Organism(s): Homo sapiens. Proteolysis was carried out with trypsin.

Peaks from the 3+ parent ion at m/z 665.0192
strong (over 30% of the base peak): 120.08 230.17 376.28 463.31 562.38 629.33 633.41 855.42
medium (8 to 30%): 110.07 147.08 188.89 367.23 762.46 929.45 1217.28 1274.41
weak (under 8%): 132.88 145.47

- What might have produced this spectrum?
  (tmt)-HFDPEFTQEAVSK(tmt) [almost certain, 99%]

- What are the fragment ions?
  629.33: b3
120.08: immonium F
230.17: cleaved tag
463.31: y2
855.42: b5
562.38: y3
633.41: y4
376.28: y1
367.23: b1
762.46: y5
110.07: immonium H

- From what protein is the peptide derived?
  Serine/threonine-protein kinase Sgk2 (SGK2, Q9HBY8), residues 321 to 333.

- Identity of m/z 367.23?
  m/z 367.23 is b1: the first residue (H), charge 1+.

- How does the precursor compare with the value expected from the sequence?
  theoretical_mz=665.0192; error=0.0 ppm.